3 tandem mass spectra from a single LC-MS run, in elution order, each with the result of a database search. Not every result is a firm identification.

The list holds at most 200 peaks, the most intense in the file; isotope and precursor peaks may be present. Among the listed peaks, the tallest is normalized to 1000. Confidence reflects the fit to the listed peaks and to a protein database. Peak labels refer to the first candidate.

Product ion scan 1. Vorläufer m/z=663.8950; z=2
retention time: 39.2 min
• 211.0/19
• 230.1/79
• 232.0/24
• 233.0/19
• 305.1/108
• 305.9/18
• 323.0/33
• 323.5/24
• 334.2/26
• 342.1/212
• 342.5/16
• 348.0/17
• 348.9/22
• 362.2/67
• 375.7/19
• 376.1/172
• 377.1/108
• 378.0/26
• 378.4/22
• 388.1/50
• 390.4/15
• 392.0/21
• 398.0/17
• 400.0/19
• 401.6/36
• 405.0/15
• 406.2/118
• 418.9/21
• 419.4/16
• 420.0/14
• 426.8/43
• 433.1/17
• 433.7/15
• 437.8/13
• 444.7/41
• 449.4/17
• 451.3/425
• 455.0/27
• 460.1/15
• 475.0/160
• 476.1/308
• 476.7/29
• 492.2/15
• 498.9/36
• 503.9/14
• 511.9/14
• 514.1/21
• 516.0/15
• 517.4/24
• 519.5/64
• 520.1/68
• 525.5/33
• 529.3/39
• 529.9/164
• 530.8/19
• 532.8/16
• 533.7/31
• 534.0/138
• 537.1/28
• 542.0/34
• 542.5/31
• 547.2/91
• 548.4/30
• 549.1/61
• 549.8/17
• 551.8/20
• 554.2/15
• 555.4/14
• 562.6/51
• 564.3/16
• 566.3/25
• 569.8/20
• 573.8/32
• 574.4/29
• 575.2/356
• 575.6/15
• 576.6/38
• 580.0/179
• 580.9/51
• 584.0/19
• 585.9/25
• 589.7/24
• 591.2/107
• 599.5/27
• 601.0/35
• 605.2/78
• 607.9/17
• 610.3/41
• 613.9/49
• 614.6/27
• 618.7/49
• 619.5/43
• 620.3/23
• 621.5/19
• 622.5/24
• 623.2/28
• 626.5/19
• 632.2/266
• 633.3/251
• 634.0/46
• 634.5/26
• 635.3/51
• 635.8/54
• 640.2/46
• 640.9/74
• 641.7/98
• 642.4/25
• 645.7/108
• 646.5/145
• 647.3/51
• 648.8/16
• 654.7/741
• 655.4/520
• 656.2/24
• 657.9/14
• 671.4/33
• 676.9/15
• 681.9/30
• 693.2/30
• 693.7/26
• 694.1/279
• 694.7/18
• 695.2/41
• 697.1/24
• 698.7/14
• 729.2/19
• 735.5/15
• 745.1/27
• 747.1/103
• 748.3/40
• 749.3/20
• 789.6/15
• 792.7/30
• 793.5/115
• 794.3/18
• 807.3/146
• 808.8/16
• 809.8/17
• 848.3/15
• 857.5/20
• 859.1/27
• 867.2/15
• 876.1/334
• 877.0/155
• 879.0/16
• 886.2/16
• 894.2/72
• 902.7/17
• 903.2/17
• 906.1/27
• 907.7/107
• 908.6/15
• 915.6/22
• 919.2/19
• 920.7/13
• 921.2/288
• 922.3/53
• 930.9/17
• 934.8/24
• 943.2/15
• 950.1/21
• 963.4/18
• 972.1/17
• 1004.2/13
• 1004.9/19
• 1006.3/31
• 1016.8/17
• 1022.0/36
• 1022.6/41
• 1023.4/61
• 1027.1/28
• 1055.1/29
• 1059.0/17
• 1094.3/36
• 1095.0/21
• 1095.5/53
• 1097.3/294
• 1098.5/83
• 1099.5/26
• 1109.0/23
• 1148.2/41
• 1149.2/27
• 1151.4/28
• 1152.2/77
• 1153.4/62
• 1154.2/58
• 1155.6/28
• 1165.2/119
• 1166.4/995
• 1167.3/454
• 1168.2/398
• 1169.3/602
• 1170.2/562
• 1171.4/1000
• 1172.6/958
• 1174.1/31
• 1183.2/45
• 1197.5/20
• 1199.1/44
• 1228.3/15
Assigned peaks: nothing assigned
Putative peptide: not identified

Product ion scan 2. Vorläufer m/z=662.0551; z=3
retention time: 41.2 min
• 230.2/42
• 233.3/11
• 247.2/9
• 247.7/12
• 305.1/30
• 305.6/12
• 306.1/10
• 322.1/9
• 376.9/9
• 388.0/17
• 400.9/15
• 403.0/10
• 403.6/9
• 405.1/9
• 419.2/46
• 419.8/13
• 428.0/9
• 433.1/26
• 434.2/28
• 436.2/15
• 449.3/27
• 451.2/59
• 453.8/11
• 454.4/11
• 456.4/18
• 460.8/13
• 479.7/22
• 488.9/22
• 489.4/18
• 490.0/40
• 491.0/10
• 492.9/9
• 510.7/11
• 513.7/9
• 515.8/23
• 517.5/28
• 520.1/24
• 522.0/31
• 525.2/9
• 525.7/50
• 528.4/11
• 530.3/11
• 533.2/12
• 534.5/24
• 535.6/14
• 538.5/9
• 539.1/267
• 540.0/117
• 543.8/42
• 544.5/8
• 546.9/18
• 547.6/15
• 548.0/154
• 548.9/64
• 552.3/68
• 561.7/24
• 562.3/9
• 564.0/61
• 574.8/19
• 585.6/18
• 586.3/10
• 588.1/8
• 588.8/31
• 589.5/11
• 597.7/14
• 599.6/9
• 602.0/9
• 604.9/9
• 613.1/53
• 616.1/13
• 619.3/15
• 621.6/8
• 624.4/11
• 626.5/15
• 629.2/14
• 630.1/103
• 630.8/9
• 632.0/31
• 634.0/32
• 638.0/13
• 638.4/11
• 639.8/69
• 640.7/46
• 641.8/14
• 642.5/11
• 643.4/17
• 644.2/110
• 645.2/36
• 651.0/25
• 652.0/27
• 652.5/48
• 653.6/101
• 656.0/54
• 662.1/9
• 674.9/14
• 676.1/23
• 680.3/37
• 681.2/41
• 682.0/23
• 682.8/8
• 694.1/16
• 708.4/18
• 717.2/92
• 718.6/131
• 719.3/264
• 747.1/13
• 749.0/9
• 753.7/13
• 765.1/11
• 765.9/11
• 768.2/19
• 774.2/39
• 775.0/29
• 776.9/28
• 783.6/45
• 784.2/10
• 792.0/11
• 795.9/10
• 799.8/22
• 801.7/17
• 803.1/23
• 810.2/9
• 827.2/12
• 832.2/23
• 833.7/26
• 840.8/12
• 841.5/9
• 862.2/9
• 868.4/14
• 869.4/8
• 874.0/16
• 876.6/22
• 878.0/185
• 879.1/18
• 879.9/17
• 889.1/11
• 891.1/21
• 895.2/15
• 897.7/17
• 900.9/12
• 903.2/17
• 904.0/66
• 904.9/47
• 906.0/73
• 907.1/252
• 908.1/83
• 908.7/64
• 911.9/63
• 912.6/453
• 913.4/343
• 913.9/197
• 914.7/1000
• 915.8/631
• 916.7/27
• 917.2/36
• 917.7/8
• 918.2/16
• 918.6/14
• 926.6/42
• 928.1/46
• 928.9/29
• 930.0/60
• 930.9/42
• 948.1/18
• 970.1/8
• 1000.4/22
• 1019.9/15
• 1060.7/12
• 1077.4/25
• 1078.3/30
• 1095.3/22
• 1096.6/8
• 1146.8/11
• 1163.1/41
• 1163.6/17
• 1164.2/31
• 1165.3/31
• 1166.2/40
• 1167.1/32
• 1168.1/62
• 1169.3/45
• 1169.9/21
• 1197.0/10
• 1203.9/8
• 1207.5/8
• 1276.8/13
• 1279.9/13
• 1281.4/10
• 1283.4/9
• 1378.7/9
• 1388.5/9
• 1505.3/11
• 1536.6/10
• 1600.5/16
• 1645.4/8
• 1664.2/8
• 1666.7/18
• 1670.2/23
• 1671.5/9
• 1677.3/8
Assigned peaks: y1 (451.2), y2 (552.3), y3 (681.2), y5 (907.1), y7++ (719.3), b1 (419.2), b2 (548.0), b4 (1077.4), b4++ (539.1), b7++ (717.2), y1-H2O (433.1), b6-NH3++ (644.2), a2 (520.1), b2 M+1 (548.9), y5 M+1 (908.1)
Putative peptide: (tmtpro)-NEPK(tmtpro)PEETK(tmtpro), probability 80%

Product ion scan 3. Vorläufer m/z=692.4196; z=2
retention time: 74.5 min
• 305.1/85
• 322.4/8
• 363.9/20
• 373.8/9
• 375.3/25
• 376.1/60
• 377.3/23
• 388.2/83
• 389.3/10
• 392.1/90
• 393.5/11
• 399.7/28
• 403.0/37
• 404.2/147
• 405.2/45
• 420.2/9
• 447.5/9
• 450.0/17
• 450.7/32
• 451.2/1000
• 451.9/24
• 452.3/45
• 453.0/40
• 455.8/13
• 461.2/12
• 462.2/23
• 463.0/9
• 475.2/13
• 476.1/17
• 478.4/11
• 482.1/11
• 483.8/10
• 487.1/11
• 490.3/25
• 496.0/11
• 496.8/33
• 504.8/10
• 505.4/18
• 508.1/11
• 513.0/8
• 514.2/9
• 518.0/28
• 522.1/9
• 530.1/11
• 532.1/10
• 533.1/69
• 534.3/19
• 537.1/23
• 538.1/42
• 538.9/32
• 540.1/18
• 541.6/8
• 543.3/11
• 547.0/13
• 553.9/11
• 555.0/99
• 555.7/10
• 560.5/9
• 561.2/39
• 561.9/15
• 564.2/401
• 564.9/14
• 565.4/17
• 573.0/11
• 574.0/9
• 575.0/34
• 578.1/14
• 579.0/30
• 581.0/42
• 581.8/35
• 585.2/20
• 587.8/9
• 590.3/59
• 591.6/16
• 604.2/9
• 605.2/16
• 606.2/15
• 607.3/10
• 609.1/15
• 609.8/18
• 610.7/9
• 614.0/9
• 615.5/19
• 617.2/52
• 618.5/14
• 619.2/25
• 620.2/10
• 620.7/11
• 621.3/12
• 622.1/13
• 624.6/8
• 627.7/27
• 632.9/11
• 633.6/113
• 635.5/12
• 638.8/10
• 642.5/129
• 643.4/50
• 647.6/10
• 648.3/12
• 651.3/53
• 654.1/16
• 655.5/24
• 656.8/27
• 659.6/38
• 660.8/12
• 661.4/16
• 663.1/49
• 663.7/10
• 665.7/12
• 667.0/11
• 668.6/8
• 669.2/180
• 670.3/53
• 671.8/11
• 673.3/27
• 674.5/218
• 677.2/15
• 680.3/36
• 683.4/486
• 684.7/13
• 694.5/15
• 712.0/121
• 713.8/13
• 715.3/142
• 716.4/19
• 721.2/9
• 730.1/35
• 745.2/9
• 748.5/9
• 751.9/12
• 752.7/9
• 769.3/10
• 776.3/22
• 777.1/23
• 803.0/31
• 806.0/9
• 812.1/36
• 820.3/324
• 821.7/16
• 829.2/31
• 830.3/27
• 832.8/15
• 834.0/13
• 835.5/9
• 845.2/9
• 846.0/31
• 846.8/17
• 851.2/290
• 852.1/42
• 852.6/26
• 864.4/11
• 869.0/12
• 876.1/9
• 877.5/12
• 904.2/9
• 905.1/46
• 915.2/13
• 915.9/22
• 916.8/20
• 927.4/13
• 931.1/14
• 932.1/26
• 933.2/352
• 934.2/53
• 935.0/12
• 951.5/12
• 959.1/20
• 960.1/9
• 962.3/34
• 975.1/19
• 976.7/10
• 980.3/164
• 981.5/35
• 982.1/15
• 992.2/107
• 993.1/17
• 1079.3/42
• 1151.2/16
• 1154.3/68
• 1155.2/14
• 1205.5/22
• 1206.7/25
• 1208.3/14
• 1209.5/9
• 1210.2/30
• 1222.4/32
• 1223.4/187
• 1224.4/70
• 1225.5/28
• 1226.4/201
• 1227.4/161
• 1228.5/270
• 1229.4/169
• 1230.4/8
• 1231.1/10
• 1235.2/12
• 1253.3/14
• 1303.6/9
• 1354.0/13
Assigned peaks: nothing assigned
Putative peptide: no peptide assigned

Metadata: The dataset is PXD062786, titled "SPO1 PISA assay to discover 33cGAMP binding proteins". The biological material was derived from Bacillus phage SPO1. The sample: material: phage-infected cell lysate; extract: soluble protein after heat treatment (PISA); multiplexed conditions: buffer control, 3′3′-cGAMP 200 µM, 3′3′-cGG 200 µM; heat gradient 48–58 °C. The digestion used trypsin. The spectra come from Orbitrap Eclipse, and fragmentation was by CID. Fragment tolerance: 0.5 m/z.